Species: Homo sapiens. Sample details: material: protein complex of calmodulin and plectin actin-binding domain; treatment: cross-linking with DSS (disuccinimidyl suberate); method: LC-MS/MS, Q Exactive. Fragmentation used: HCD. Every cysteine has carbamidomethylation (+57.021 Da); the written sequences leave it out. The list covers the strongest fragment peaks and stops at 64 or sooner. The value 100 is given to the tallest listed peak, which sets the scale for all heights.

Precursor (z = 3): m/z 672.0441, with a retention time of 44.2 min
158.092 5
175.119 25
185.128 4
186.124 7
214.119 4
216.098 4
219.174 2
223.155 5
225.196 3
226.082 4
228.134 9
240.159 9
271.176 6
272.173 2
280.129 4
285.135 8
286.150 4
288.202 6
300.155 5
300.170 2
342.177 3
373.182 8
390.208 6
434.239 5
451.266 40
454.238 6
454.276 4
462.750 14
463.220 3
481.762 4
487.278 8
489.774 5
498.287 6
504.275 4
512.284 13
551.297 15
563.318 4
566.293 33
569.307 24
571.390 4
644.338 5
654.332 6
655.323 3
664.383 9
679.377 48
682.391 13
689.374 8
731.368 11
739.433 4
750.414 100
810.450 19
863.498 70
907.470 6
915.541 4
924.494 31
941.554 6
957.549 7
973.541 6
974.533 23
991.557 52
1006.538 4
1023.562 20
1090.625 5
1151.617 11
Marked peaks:
| m/z | ion |
|---|---|
| 175.12 | y1 +R |
| 288.20 | y2 +L |
| 451.27 | y3 +Y |
| 566.29 | y4 +D |
| 679.38 | y5 +L |
| 750.41 | y6 +A |
| 863.50 | y7 +I |
| 991.56 | y8 +Q |
| 1090.63 | y9 +V |
| 158.09 | y1-NH3 |
| 271.18 | y2-NH3 |
| 434.24 | y3-NH3 |
| 973.54 | y8-H2O |
| 974.53 | y8-NH3 |
| 487.28 | y8-H2O++ |
| 185.13 | int(IA) |
| 186.12 | int(NV-CO) |
| 214.12 | int(NV) |
| 228.13 | int(VQ) |
| 285.14 | int(FH) |
| 300.16 | int(ALD) |
| 342.18 | int(QNV) |
| 463.22 | int(ALDY) |
Call: RFHKLQNVQIALDYLR
Conf.: 90%
PTMs: none
Calculated mass: 2013.1272 Da
Matched intensity: 59%
Bonds covered: 9 of 15
Precursor neutral mass: 2013.110 Da